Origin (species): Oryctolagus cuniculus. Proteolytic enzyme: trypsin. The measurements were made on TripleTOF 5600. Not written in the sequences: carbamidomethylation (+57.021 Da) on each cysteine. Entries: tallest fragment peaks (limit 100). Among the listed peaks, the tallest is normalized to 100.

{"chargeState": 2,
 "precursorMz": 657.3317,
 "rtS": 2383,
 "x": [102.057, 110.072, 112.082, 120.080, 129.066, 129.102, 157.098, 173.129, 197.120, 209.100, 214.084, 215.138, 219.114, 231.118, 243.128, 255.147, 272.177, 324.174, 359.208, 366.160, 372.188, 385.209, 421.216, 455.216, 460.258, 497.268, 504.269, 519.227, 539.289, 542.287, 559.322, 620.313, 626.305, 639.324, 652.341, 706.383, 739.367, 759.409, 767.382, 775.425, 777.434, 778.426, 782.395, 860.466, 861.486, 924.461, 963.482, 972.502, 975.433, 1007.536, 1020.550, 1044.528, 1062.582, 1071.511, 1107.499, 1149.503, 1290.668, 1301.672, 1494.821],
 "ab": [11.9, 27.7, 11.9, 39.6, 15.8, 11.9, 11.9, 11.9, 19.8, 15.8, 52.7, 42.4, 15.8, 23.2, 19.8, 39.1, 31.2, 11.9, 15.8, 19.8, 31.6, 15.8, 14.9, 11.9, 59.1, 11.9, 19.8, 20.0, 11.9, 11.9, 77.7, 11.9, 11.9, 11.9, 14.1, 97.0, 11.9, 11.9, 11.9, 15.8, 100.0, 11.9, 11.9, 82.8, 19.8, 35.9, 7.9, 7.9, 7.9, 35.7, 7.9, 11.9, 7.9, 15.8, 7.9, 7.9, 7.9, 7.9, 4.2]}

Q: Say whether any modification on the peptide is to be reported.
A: Yes, the peptide is modified: oxidation on M4.

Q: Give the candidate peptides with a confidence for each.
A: ELFM(ox)AFVTSPR (confidence 0.99)

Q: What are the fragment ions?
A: 102.057 a(1), 120.080 imm(F), 215.138 a(2), 219.114 internal AF, 255.147 y(2)-17, 272.177 y(2), 359.208 y(3), 372.188 b(3)-18, 385.209 internal VTSP, 460.258 y(4), 519.227 b(4)-18, 542.287 y(5)-17, 559.322 y(5), 706.383 y(6), 759.409 y(7)-18, 777.434 y(7), 860.466 y(8)-64, 924.461 y(8), 1007.536 y(9)-64, 1071.511 y(9)

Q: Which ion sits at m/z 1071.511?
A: m/z 1071.511 is y(9): the last 9 residues (FMAFVTSPR), charge 1+.

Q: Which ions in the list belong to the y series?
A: y2, y3, y4, y5, y6, y7, y8 and y9.